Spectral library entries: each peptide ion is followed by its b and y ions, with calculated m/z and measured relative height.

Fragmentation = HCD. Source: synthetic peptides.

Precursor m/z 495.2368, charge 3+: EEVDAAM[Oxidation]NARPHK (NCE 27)
(147.1128 | 5) [y1]
(259.0925 | 10) [b2]
(361.7065 | 2) [y6 2+]
(381.2245 | 2) [y3]
(435.2242 | 7) [y7 2+]
(470.7427 | 26) [y8 2+]
(506.2613 | 31) [y9 2+]
(552.2429 | 2) [b10 2+]
(563.7747 | 100) [y10 2+]
(613.3090 | 38) [y11 2+]
(677.8303 | 5) [y12 2+]

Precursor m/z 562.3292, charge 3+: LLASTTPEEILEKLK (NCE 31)
(147.1128 | 15) [y1]
(227.1754 | 61) [b2]
(260.1969 | 8) [y2]
(298.2125 | 4) [b3]
(388.2918 | 8) [y3]
(517.3344 | 9) [y4]
(549.8239 | 64) [y9 2+]
(600.3477 | 29) [y10 2+]
(630.4185 | 14) [y5]
(650.8716 | 13) [y11 2+]
(694.3876 | 35) [y12 2+]
(713.3954 | 16) [b13 2+]
(729.9061 | 100) [y13 2+]
(743.5026 | 7) [y6]
(786.4482 | 18) [y14 2+]
(872.5452 | 8) [y7]
(1001.5878 | 3) [y8]
(1098.6405 | 83) [y9]
(1199.6882 | 11) [y10]

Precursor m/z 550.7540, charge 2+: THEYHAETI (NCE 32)
(132.1019 | 24) [y1]
(233.1496 | 58) [y2]
(239.1139 | 78) [b2]
(334.6430 | 100) [b5 2+]
(368.1565 | 29) [b3]
(370.1616 | 47) [b6 2+]
(434.6828 | 100) [b7 2+]
(485.2067 | 29) [b8 2+]
(500.2302 | 15) [y8 2+]
(531.2198 | 15) [b4]
(570.2882 | 9) [y5]
(668.2787 | 29) [b5]
(733.3515 | 5) [y6]
(739.3158 | 22) [b6]
(862.3941 | 16) [y7]
(868.3584 | 23) [b7]
(969.4061 | 5) [b8]

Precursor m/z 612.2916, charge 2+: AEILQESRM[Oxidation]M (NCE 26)
(150.0583 | 2) [y1]
(201.0870 | 56) [b2]
(297.0937 | 10) [y2]
(314.1711 | 76) [b3]
(399.1677 | 8) [y6 2+]
(427.2551 | 21) [b4]
(453.1948 | 9) [y3]
(455.7097 | 14) [y7 2+]
(464.2484 | 5) [b8 2+]
(512.2517 | 20) [y8 2+]
(537.7661 | 10) [b9 2+]
(540.2269 | 33) [y4]
(555.3137 | 6) [b5]
(576.7730 | 2) [y9 2+]
(669.2695 | 60) [y5]
(684.3563 | 6) [b6]
(771.3883 | 1) [b7]
(797.3281 | 100) [y6]
(910.4121 | 70) [y7]
(927.4894 | 13) [b8]
(1023.4962 | 21) [y8]
(1074.5248 | 2) [b9]
(1152.5387 | 1) [y9]

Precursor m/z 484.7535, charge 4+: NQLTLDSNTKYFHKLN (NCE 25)
(133.0608 | 16) [y1]
(243.1088 | 59) [b2]
(246.1448 | 4) [y2]
(256.1530 | 2) [y4 2+]
(356.1928 | 17) [b3]
(374.2398 | 6) [y3]
(388.8769 | 2) [y9 3+]
(411.2189 | 4) [y6 2+]
(417.8875 | 33) [y10 3+]
(456.2299 | 35) [y11 3+]
(457.2405 | 18) [b4]
(475.2664 | 4) [y7 2+]
(493.9245 | 44) [y12 3+]
(511.2987 | 7) [y4]
(525.7902 | 13) [y8 2+]
(527.6071 | 96) [y13 3+]
(565.3018 | 57) [y14 3+]
(570.3246 | 3) [b5]
(582.8116 | 12) [y9 2+]
(601.9844 | 12) [b15 3+]
(607.9880 | 7) [y15 3+]
(626.3276 | 34) [y10 2+]
(658.3671 | 4) [y5]
(683.8411 | 100) [y11 2+]
(685.3515 | 4) [b6]
(740.3832 | 70) [y12 2+]
(772.3835 | 2) [b7]
(790.9070 | 36) [y13 2+]
(821.4304 | 4) [y6]

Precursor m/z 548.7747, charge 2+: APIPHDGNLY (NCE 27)
(169.0972 | 43) [b2]
(182.0812 | 82) [y1]
(282.1812 | 20) [b3]
(295.1652 | 19) [y2]
(379.2340 | 1) [b4]
(401.6957 | 36) [b8 2+]
(408.1878 | 1) [y7 2+]
(458.2378 | 29) [b9 2+]
(464.7298 | 1) [y8 2+]
(466.2296 | 1) [y4]
(513.2562 | 48) [y9 2+]
(516.2929 | 4) [b5]
(581.2566 | 1) [y5]
(631.3198 | 4) [b6]
(688.3413 | 4) [b7]
(718.3155 | 9) [y6]
(802.3842 | 74) [b8]
(815.3682 | 100) [y7]
(915.4683 | 64) [b9]
(928.4523 | 24) [y8]
(1025.5051 | 7) [y9]

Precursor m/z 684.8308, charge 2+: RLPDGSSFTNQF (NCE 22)
(166.0863 | 6) [y1]
(270.1924 | 24) [b2]
(294.1448 | 20) [y2]
(367.2452 | 1) [b3]
(408.1878 | 12) [y3]
(430.7167 | 1) [b8 2+]
(481.2405 | 9) [b9 2+]
(482.2722 | 7) [b4]
(509.2354 | 9) [y4]
(538.2620 | 19) [b10 2+]
(539.2936 | 3) [b5]
(602.2913 | 100) [b11 2+]
(626.3256 | 12) [b6]
(656.3038 | 4) [y5]
(713.3577 | 14) [b7]
(743.3359 | 2) [y6]
(860.4261 | 40) [b8]
(887.3893 | 2) [y8]
(961.4738 | 42) [b9]
(1075.5167 | 33) [b10]
(1099.4691 | 11) [y10]
(1203.5753 | 7) [b11]